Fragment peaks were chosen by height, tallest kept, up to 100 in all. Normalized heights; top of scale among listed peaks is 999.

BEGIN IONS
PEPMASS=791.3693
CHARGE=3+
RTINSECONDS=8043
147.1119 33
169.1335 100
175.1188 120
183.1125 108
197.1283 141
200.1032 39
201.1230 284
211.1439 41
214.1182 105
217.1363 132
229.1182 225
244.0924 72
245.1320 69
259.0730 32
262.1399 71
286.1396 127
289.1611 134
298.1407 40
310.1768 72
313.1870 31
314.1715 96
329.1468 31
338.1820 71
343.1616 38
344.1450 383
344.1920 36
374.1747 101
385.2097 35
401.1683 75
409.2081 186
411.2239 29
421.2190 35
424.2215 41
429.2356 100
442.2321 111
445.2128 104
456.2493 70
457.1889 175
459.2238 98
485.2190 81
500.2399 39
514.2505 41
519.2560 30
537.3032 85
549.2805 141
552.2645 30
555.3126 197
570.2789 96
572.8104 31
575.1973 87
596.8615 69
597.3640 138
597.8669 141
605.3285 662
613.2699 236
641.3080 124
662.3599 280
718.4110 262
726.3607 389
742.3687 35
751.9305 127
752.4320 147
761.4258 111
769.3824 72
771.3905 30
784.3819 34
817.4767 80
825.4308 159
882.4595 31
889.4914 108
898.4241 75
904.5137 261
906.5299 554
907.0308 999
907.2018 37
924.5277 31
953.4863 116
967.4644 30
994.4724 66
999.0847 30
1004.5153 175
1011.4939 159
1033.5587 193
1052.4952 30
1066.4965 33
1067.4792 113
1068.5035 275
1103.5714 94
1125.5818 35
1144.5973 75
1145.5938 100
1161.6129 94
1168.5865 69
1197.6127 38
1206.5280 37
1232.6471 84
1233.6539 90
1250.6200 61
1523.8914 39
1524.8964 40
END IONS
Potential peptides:
  LDDIGVEGMQM[Oxidation]VDQVIQM[Oxidation]YR (60%)
  LDDIGVEGM[Oxidation]QMVDQVIQM[Oxidation]YR (40%)
Observed mass: 2371.086 Da
Labelled peaks under the best match:
175.1188  y1+
338.1820  y2+
485.2190  y3+
613.2699  y4+
726.3607  y5+
825.4308  y6+
953.4863  y7+
229.1182  b2+
344.1450  b3+
514.2505  b5+
742.3687  b7+
421.2190  y3-CH4SO+
549.2805  y4-CH4SO+
662.3599  y5-CH4SO+
761.4258  y6-CH4SO+
889.4914  y7-CH4SO+
1004.5153  y8-CH4SO+
1250.6200  y10-CH4SO+
201.1230  a2+
286.1396  int DIG
343.1616  int VDQ
385.2097  int DIGV
401.1683  int DDIG
442.2321  int VDQV

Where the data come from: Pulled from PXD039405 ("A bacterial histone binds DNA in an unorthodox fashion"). Sample details: organism: Bdellovibrio bacteriovorus; material: cells; extract: whole cell extract; method: Q Exactive, HCD, 120 min gradient. Enzyme used for proteolysis: trypsin. Ions fragmented via HCD.